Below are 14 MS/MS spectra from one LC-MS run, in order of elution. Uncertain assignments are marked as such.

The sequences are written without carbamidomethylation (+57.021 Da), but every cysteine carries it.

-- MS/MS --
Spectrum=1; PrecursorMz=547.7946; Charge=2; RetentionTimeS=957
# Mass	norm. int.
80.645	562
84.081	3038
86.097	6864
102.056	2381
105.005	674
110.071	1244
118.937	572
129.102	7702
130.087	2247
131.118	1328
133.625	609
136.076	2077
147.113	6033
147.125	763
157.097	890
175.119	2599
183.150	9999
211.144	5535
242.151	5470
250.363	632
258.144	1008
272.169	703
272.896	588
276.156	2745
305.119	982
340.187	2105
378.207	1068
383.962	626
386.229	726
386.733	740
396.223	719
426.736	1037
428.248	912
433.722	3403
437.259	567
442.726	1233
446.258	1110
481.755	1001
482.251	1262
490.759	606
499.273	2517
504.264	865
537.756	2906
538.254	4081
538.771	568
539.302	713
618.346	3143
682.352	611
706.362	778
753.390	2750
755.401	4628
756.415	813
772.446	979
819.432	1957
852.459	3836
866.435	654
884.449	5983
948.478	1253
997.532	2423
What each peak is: [(84.08, "immonium K-NH3"), (86.10, "immonium L/I"), (102.06, "immonium E"), (110.07, "immonium H"), (129.10, "y1-H2O"), (130.09, "y1-NH3"), (147.11, "y1"), (183.15, "a2"), (211.14, "b2"), (258.14, "y2-H2O"), (276.16, "y2"), (340.19, "b3"), (378.21, "y7++"), (428.25, "y4-H2O"), (433.72, "y8-H2O++"), (442.73, "y8++"), (446.26, "y4"), (490.76, "y9-NH3++"), (499.27, "y9++"), (618.35, "y6"), (706.36, "b7"), (755.40, "y7"), (819.43, "b8"), (866.44, "y8-H2O"), (884.45, "y8"), (948.48, "b9"), (997.53, "y9")]
Potential peptides: {"PLEHATGLEK": "99%"}
Theoretical neutral mass: 1093.5768 Da
Matched intensity: 66%
Species: Psylliodes chrysocephalus
Stretches of unproven order: A5-T6

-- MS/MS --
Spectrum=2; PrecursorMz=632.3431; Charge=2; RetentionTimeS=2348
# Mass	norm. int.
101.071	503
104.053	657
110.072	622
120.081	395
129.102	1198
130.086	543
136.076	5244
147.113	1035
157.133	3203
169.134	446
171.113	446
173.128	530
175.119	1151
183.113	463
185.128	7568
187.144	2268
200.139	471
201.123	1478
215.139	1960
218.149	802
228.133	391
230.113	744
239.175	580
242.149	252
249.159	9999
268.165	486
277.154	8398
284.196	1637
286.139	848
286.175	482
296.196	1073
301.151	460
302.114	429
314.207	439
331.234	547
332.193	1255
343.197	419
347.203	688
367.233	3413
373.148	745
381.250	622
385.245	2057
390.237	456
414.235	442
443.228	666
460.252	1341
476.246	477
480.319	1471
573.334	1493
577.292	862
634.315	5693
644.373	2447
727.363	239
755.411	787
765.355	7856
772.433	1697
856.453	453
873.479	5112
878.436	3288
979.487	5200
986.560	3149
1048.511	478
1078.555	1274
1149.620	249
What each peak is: [(104.05, "immonium M"), (157.13, "a2"), (173.13, "internal-VT-CO"), (175.12, "y1"), (183.11, "internal-VT-H2O"), (185.13, "b2"), (187.14, "internal-TI-CO"), (201.12, "internal-VT"), (215.14, "internal-TI"), (284.20, "b3"), (296.20, "internal-LVT-H2O"), (314.21, "internal-LVT"), (347.20, "y3"), (367.23, "b4-H2O"), (385.25, "b4"), (476.25, "y4"), (480.32, "b5-H2O"), (577.29, "y5"), (634.32, "y6"), (765.36, "y7"), (878.44, "y8"), (979.49, "y9"), (1078.56, "y10")]
Potential peptides: {"ALVTIMGTEATR via the M+1 peak": "99%"}
Theoretical neutral mass: 1261.6700 Da
Matched intensity: 49%
Species: Psylliodes chrysocephalus
Stretches of unproven order: A1-L2, A10-T11

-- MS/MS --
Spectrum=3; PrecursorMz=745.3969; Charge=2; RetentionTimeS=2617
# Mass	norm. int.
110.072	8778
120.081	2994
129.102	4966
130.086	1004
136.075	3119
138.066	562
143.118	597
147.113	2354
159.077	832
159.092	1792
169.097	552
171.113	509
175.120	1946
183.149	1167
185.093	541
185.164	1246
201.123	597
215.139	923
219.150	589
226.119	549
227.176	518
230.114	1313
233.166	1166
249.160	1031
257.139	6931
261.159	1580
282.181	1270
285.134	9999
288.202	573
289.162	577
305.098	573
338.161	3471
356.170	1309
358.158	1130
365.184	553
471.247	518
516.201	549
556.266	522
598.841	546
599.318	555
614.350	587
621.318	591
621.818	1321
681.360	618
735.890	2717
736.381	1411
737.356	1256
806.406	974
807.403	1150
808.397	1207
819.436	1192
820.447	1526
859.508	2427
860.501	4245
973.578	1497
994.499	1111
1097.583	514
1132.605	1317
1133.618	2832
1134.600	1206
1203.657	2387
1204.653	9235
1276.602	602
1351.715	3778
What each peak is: [(110.07, "immonium H"), (120.08, "immonium F"), (175.12, "y1"), (230.11, "internal-GAT"), (257.14, "a2"), (285.13, "b2"), (338.16, "b3-H2O"), (356.17, "b3"), (516.20, "b4"), (735.89, "parent-NH3++"), (859.51, "y9"), (1132.61, "y11"), (1133.62, "y11 isotope"), (1203.66, "y12"), (1204.65, "y12 isotope")]
Potential peptides: {"HFACLGATLALTGR via the M+2 peak": "75%"}

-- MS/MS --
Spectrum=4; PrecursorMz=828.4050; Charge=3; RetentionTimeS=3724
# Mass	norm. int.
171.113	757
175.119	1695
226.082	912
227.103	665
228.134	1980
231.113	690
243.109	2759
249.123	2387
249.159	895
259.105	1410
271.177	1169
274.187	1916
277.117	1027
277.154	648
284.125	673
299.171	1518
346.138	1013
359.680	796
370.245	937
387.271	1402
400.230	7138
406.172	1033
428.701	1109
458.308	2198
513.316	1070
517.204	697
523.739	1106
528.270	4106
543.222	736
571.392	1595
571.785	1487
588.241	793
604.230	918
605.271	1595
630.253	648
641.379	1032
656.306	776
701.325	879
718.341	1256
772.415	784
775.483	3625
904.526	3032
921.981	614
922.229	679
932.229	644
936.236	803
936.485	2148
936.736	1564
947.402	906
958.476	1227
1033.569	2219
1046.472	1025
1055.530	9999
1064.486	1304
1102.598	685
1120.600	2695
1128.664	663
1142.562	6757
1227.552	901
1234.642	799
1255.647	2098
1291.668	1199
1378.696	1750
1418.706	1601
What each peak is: [(175.12, "y1"), (226.08, "b2-NH3"), (227.10, "internal-PE"), (243.11, "b2"), (249.16, "internal-YI-CO"), (277.15, "internal-YI"), (284.13, "internal-PEG"), (400.23, "y3"), (406.17, "b3"), (513.32, "y4"), (517.20, "b5-NH3"), (528.27, "y9++"), (543.22, "internal-PEGMQ"), (571.79, "y10++"), (588.24, "b6-NH3"), (605.27, "b6"), (641.38, "y5"), (656.31, "internal-PEGMQI"), (701.33, "b7-NH3"), (772.42, "y6"), (947.40, "b9-H2O"), (958.48, "y8"), (1046.47, "b10-H2O"), (1055.53, "y9"), (1064.49, "b10"), (1142.56, "y10"), (1227.55, "b11"), (1255.65, "y11"), (1418.71, "y12")]
Potential peptides: {"NQYGAAICSVYISPEGMQIPQR via the M+1 peak": "99%"}
Theoretical neutral mass: 2481.1781 Da
Matched intensity: 53%
Species: Psylliodes chrysocephalus
Stretches of unproven order: N1-Q2, G4-A6, I7-V10, E15-G16, P20-Q21

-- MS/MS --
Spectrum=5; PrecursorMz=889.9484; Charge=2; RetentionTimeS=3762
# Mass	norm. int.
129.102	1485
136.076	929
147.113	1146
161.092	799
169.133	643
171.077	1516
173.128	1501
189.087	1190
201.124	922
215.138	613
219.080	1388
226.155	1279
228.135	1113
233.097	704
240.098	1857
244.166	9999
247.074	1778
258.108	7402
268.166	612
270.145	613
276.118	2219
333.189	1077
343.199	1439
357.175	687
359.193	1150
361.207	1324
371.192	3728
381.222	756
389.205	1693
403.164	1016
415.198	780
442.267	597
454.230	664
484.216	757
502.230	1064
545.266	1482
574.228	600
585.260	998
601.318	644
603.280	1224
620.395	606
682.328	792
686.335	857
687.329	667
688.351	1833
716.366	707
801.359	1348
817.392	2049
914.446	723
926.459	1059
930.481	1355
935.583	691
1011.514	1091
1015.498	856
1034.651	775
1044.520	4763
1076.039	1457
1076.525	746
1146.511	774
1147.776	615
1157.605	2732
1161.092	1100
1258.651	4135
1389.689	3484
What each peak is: [(129.10, "y1-H2O"), (147.11, "y1"), (161.09, "a2"), (171.08, "b2-H2O"), (173.13, "internal-SI-CO"), (189.09, "b2"), (201.12, "internal-SI"), (215.14, "internal-TI"), (226.16, "y2-H2O"), (228.14, "internal-IN"), (233.10, "internal-MT"), (244.17, "y2"), (258.11, "b3-H2O"), (276.12, "b3"), (357.18, "internal-NLE"), (359.19, "y3"), (361.21, "a4"), (371.19, "b4-H2O"), (389.21, "b4"), (442.27, "internal-TINL"), (502.23, "b5-H2O"), (601.32, "y5"), (603.28, "b6-H2O"), (688.35, "y6"), (716.37, "b7-H2O"), (817.39, "y7"), (930.48, "y8"), (1044.52, "y9"), (1157.61, "y10"), (1258.65, "y11"), (1389.69, "y12")]
Potential peptides: {"TSSIMTINLESELDPK via the M+1 peak": "99%"}
Theoretical neutral mass: 1776.8815 Da
Matched intensity: 67%
Species: Psylliodes chrysocephalus
Stretches of unproven order: T1-S2, E12-L13

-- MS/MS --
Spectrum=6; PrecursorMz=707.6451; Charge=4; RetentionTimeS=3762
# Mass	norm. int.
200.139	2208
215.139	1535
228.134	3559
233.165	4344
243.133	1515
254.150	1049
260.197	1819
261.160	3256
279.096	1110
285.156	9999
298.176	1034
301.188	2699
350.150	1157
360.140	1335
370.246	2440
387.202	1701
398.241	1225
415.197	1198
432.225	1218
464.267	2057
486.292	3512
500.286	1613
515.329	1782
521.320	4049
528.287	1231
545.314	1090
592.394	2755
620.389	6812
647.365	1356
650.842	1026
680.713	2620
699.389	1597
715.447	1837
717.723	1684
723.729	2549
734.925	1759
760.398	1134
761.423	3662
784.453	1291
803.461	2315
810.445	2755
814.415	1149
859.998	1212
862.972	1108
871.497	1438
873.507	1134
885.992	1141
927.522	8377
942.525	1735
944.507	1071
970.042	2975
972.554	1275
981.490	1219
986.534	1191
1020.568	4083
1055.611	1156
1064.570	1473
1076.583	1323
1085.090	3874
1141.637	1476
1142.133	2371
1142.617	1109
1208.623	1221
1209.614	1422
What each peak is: [(200.14, "internal-NL-CO"), (215.14, "internal-LE-CO"), (228.13, "internal-NL"), (233.17, "internal-LF-CO"), (243.13, "internal-LE"), (261.16, "internal-LF"), (285.16, "b3"), (301.19, "internal-ATK"), (370.25, "a4"), (398.24, "b4"), (432.23, "internal-GNLF"), (464.27, "y9++"), (515.33, "y5"), (528.29, "b5-NH3"), (545.31, "b5"), (680.71, "y19+++"), (715.45, "y7"), (723.73, "y20+++"), (734.93, "y14++"), (761.42, "y21+++"), (803.46, "y15++"), (810.45, "y22+++"), (860.00, "y16++"), (927.52, "y9"), (970.04, "y18++"), (1020.57, "y19++"), (1055.61, "y10"), (1076.58, "y20-NH3++"), (1085.09, "y20++"), (1141.64, "y21++"), (1142.13, "y21++ isotope")]
Potential peptides: {"IGNLFLETGYLHIQATKPDTVGVALR via the M+1 peak": "99%"}
Theoretical neutral mass: 2825.5440 Da
Matched intensity: 61%
Species: Psylliodes chrysocephalus
Stretches of unproven order: I1-N3, G9-Y10, I13-T16, P18-D19, T20-V21, G22-R26

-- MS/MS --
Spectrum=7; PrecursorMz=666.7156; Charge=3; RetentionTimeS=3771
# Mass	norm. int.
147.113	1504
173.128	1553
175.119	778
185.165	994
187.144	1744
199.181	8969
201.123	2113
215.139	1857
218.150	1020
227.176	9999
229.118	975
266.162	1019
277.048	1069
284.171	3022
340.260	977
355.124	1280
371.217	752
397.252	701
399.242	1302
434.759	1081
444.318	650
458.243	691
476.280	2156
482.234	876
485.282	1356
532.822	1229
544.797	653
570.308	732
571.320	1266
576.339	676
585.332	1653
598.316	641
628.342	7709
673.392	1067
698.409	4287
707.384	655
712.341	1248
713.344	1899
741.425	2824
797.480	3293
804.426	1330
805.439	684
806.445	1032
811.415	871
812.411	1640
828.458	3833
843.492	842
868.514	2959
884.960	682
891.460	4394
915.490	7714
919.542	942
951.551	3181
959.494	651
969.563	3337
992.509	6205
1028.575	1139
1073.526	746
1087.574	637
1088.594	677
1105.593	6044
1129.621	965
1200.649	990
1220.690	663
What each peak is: [(147.11, "y1"), (173.13, "internal-LS-CO"), (187.14, "internal-TL-CO"), (201.12, "internal-LS"), (215.14, "internal-TL"), (229.12, "internal-DL"), (266.16, "y2-H2O"), (284.17, "y2"), (371.22, "y7++"), (397.25, "y3"), (399.24, "b7++"), (434.76, "b8++"), (476.28, "b9-H2O++"), (485.28, "b9++"), (532.82, "b10-H2O++"), (571.32, "y5"), (576.34, "b11-H2O++"), (628.34, "y6"), (698.41, "b6"), (741.43, "y7"), (797.48, "b7"), (828.46, "y8"), (868.51, "b8"), (915.49, "y9"), (951.55, "b9-H2O"), (969.56, "b9"), (1028.58, "y10"), (1129.62, "y11"), (1200.65, "y12")]
Potential peptides: {"KVDLEIVATLSSLGSSIHK via the M+1 peak": "99%"}
Theoretical neutral mass: 1996.1205 Da
Matched intensity: 51%
Species: Psylliodes chrysocephalus
Stretches of unproven order: K1-I6

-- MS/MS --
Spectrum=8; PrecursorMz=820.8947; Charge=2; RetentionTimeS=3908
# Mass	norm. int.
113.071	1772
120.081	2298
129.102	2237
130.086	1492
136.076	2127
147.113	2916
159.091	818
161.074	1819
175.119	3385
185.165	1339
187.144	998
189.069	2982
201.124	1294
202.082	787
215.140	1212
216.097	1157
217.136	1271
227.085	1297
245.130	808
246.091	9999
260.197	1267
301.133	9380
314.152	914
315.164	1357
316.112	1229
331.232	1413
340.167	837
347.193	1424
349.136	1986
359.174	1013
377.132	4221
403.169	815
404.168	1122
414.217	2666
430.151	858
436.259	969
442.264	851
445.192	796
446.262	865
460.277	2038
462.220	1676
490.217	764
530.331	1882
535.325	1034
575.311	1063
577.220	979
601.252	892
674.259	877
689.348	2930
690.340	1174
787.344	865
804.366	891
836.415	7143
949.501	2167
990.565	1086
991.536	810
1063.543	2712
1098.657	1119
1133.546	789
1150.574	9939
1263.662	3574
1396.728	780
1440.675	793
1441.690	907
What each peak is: [(120.08, "immonium F"), (129.10, "y1-H2O"), (130.09, "y1-NH3"), (147.11, "y1"), (161.07, "a2"), (189.07, "b2"), (201.12, "internal-IS"), (202.08, "internal-SN"), (217.14, "internal-MI-CO"), (245.13, "internal-MI"), (246.09, "b3"), (260.20, "y2"), (315.16, "internal-ISN"), (316.11, "internal-DEA"), (331.23, "y3"), (349.14, "a4"), (377.13, "b4"), (442.26, "y4-H2O"), (460.28, "y4"), (462.22, "a5"), (490.22, "b5"), (674.26, "b7-NH3"), (689.35, "y6"), (787.34, "b8-NH3"), (836.42, "y7"), (949.50, "y8"), (1063.54, "y9"), (1133.55, "y10-NH3"), (1150.57, "y10"), (1263.66, "y11")]
Potential peptides: {"GMGMISNIFNDEAIK via the M+1 peak": "99%"}
Theoretical neutral mass: 1638.7746 Da
Matched intensity: 61%
Species: Psylliodes chrysocephalus
Stretches of unproven order: G1-M2, N10-D11

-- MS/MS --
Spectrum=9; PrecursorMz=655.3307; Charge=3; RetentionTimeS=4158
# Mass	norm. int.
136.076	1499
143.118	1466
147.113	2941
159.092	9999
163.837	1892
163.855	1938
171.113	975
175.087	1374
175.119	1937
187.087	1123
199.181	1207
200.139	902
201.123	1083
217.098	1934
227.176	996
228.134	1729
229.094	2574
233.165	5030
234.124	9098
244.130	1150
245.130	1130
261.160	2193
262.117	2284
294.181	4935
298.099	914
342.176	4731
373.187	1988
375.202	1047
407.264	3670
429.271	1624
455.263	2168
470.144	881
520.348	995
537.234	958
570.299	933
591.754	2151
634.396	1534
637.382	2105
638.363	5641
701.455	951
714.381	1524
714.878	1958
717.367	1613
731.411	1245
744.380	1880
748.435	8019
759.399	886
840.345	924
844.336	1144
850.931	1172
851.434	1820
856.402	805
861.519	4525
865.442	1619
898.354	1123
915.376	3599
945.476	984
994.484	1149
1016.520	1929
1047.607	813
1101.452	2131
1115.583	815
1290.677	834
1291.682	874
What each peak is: [(147.11, "y1"), (159.09, "immonium W"), (199.18, "internal-IL-CO"), (200.14, "internal-IN-CO"), (227.18, "internal-IL"), (228.13, "internal-IN"), (229.09, "internal-NN"), (233.17, "internal-FL-CO"), (234.12, "a2"), (261.16, "internal-FL"), (262.12, "b2"), (294.18, "y2"), (342.18, "internal-INN"), (375.20, "b3"), (407.26, "y3"), (455.26, "internal-INNI"), (470.14, "internal-CHGD"), (520.35, "y4"), (634.40, "y5"), (714.38, "y12++"), (714.88, "y12++ isotope"), (731.41, "y6-NH3"), (748.44, "y6"), (844.34, "b7"), (850.93, "y14++"), (851.43, "y14++ isotope"), (861.52, "y7"), (898.35, "b8-NH3"), (915.38, "b8"), (1047.61, "y8"), (1101.45, "b9"), (1290.68, "y11"), (1291.68, "y11 isotope")]
Potential peptides: {"NFLCHGDAWINNILFK via the M+2 peak": "99%"}
Theoretical neutral mass: 1960.9618 Da
Matched intensity: 65%
Species: Psylliodes chrysocephalus
Stretches of unproven order: N1-F2, G6-D7

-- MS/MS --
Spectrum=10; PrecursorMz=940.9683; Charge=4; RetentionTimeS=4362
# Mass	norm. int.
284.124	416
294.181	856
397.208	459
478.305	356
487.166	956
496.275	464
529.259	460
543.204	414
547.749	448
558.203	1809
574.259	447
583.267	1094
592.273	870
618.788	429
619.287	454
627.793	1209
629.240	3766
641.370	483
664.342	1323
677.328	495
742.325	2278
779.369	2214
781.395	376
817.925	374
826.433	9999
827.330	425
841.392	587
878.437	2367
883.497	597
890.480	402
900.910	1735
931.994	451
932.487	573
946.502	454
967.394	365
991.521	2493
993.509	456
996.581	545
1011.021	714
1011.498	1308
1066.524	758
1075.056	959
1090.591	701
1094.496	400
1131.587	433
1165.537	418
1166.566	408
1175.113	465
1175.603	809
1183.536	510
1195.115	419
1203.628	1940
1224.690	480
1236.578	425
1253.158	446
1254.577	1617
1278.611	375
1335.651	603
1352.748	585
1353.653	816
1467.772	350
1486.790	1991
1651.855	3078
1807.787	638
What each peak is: [(284.12, "internal-PGE"), (397.21, "internal-PGEL"), (496.28, "internal-PGELV"), (547.75, "b10-H2O++"), (583.27, "b11-H2O++"), (592.27, "b11++"), (618.79, "b12-H2O++"), (619.29, "b12-H2O++ isotope"), (627.79, "b12++"), (664.34, "y5"), (677.33, "b13++"), (779.37, "y6"), (827.33, "b7"), (878.44, "y7"), (946.50, "y16++"), (991.52, "y8"), (1011.02, "y17++"), (1066.52, "y18-NH3++"), (1075.06, "y18++"), (1090.59, "y9"), (1094.50, "b10-H2O"), (1131.59, "y19++"), (1165.54, "b11-H2O"), (1175.11, "y20++"), (1183.54, "b11"), (1195.12, "y21-NH3++"), (1203.63, "y21++"), (1236.58, "b12-H2O"), (1253.16, "y22++"), (1254.58, "b12"), (1278.61, "b24++"), (1335.65, "b13-H2O"), (1353.65, "b13"), (1486.79, "y13")]
Potential peptides: {"EEGCTHIIATAAVGSLQENYKPGELVLVDNFIDR via the M+2 peak": "90%"}
Theoretical neutral mass: 3757.8621 Da
Matched intensity: 45%
Species: Psylliodes chrysocephalus
Stretches of unproven order: E1-I7, I8-A11, N19-K21, P22-E24, N30-R34

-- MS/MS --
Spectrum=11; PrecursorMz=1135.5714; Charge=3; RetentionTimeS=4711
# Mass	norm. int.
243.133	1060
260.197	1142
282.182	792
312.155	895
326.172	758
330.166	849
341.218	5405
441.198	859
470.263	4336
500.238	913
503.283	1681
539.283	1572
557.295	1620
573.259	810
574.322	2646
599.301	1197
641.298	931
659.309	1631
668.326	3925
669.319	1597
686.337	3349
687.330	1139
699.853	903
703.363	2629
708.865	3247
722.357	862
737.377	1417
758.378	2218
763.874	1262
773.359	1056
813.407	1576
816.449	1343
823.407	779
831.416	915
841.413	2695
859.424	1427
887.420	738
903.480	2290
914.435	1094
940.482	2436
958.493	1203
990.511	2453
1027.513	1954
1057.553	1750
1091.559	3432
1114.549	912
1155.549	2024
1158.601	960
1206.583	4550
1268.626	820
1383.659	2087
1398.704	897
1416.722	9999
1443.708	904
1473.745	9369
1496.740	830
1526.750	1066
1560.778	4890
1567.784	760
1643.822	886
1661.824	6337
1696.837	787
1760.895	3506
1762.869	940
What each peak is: [(243.13, "internal-IE"), (260.20, "y2"), (312.16, "internal-IES-H2O"), (326.17, "internal-PID"), (330.17, "internal-IES"), (341.22, "b3"), (470.26, "b4"), (503.28, "y4"), (539.28, "b5-H2O"), (557.30, "b5"), (574.32, "y5"), (659.31, "internal-PMLSTE"), (668.33, "b6-H2O"), (686.34, "b6"), (703.36, "y6"), (708.87, "y13++"), (737.38, "y14++"), (816.45, "y7"), (831.42, "y16++"), (903.48, "y8"), (914.44, "b8"), (990.51, "y9"), (1027.51, "b9"), (1091.56, "y10"), (1114.55, "b10"), (1206.58, "y11"), (1398.70, "y13-H2O"), (1416.72, "y13"), (1443.71, "b13"), (1473.75, "y14"), (1526.75, "b14-H2O"), (1560.78, "y15"), (1643.82, "b15"), (1661.82, "y16"), (1760.90, "y17")]
Potential peptides: {"NIIESEPMLSTEVTVVTSGPIDTSSLEANEIK via the M+1 peak": "99%"}
Theoretical neutral mass: 3402.6964 Da
Matched intensity: 72%
Species: Psylliodes chrysocephalus
Stretches of unproven order: N1-I3, P7-M8, T11-V13, T14-V15, P20-I21, N29-E30, I31-K32

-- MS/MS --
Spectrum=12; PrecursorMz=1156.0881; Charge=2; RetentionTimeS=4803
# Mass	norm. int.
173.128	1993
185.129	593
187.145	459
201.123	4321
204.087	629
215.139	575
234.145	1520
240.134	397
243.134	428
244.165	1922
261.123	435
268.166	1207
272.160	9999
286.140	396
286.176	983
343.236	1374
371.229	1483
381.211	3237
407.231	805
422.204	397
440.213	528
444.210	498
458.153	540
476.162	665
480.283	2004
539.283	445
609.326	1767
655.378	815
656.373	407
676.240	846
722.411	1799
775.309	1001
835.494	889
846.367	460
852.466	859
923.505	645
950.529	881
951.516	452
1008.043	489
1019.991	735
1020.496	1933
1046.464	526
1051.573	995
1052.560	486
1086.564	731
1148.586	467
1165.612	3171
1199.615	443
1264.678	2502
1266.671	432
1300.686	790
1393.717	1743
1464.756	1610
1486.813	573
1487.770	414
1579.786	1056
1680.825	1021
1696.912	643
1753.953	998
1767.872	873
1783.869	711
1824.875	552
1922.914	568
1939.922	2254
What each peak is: [(173.13, "a2"), (185.13, "internal-LA"), (201.12, "b2"), (215.14, "internal-LE-CO"), (234.15, "y2"), (243.13, "internal-LE"), (244.17, "a3"), (272.16, "b3"), (286.14, "internal-AVN(deam)"), (343.24, "a4"), (371.23, "b4"), (381.21, "y3"), (444.21, "internal-EVNT"), (480.28, "y4"), (609.33, "y5"), (722.41, "y6"), (835.49, "y7"), (950.53, "y8"), (1019.99, "y19++"), (1020.50, "y19++ isotope"), (1046.46, "b11"), (1051.57, "y9"), (1148.59, "y10-NH3"), (1165.61, "y10"), (1264.68, "y11"), (1393.72, "y12"), (1464.76, "y13"), (1579.79, "y14"), (1680.83, "y15"), (1767.87, "y16"), (1824.88, "y17"), (1922.91, "y18-NH3"), (1939.92, "y18")]
Potential peptides: {"SLAVN(deam)GSTDAEVNTDILEVFSK via the M+1 peak": "85%", "SLAVNGSTDAEVNTDILEVFSK via the M+2 peak": "5%"}
Either deamidation, or the instrument picked a heavier isotope.
Theoretical neutral mass: 2309.1275 Da
Matched intensity: 74%
Species: Psylliodes chrysocephalus
Stretches of unproven order: S1-L2, S21-K22

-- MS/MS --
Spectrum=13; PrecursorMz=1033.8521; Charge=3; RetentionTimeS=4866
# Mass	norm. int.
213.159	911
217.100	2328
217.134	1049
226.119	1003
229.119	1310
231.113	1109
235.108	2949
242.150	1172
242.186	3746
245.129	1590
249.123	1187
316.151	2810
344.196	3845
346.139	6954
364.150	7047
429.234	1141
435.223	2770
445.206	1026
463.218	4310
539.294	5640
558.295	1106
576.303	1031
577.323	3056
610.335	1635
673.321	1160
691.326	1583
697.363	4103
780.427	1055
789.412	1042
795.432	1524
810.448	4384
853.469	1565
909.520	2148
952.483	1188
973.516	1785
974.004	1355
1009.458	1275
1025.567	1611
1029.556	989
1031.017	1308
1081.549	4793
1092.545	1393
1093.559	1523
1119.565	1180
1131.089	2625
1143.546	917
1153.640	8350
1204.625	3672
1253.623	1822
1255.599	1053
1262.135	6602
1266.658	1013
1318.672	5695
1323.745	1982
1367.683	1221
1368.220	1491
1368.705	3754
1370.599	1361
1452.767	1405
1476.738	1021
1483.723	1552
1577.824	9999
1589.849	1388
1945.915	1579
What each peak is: [(213.16, "internal-VL"), (217.10, "b2-H2O"), (217.13, "internal-PF-CO"), (229.12, "internal-EV"), (235.11, "b2"), (245.13, "internal-PF"), (316.15, "internal-SEV"), (344.20, "internal-PFV"), (346.14, "b3-H2O"), (364.15, "b3"), (429.23, "internal-SEVL"), (435.22, "a4"), (445.21, "b4-H2O"), (463.22, "b4"), (539.29, "y5"), (558.30, "b5-H2O"), (576.30, "b5"), (577.32, "y11++"), (610.34, "y6"), (673.32, "b6-H2O"), (691.33, "b6"), (697.36, "y7"), (795.43, "y15++"), (810.45, "y8"), (909.52, "y9"), (973.52, "y18++"), (1031.02, "y19++"), (1081.55, "y20++"), (1131.09, "y21++"), (1153.64, "y11"), (1204.63, "y22++"), (1253.62, "y23-NH3++"), (1262.14, "y23++"), (1318.67, "y24++"), (1323.75, "y13"), (1368.22, "y25++"), (1452.77, "y14"), (1476.74, "b27++"), (1589.85, "y15"), (1945.92, "b17")]
Potential peptides: {"FSEVLDFVTDNLEHEGLPFVLSAPTGHK via the M+1 peak": "99%"}
Theoretical neutral mass: 3097.5397 Da
Matched intensity: 72%
Species: Psylliodes chrysocephalus
Stretches of unproven order: F1-S2, N11-E13, G16-L17, P18-F19, P24-H27

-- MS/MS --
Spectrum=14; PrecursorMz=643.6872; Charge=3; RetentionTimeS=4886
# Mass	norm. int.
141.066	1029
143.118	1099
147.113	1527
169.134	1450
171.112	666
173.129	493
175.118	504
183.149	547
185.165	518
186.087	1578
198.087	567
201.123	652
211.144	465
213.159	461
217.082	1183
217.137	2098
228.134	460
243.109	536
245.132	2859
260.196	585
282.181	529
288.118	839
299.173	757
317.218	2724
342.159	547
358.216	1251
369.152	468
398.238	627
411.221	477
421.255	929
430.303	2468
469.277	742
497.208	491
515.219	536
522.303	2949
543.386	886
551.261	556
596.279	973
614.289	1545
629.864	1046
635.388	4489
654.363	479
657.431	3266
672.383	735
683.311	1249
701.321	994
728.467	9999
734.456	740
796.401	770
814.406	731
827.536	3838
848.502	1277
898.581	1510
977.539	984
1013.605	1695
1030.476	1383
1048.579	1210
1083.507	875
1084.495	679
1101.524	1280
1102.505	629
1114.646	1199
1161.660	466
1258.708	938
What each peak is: [(143.12, "internal-AV-CO"), (147.11, "y1"), (171.11, "internal-AV"), (173.13, "internal-SL-CO"), (186.09, "b3"), (201.12, "internal-SL"), (217.08, "internal-TD"), (228.13, "internal-QV"), (243.11, "b4"), (260.20, "y2"), (288.12, "internal-TDA"), (299.17, "internal-ANI"), (317.22, "y3"), (369.15, "b6-H2O"), (398.24, "internal-VANI"), (430.30, "y4"), (497.21, "b7-H2O"), (515.22, "b7"), (543.39, "y5"), (596.28, "b8-H2O"), (614.29, "b8"), (657.43, "y6"), (683.31, "b9-H2O"), (701.32, "b9"), (728.47, "y7"), (796.40, "b10-H2O"), (814.41, "b10"), (827.54, "y8"), (1013.61, "y10"), (1030.48, "b12"), (1083.51, "b13-H2O"), (1084.50, "b13-NH3"), (1101.52, "b13"), (1114.65, "y11")]
Potential peptides: {"GGAGGSQVSLTDAVANILGIK via the M+1 peak": "99%"}
Theoretical neutral mass: 1927.0375 Da
Matched intensity: 60%
Species: Psylliodes chrysocephalus
Stretches of unproven order: G1-A3, G5-Q7

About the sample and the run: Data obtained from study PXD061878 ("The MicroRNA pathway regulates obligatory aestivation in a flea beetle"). The sample originates from Psylliodes chrysocephalus. Experimental condition: material: whole body, adult females (pool of 4). The proteins had been digested by trypsin. The spectra come from Q Exactive, and fragmentation was by HCD.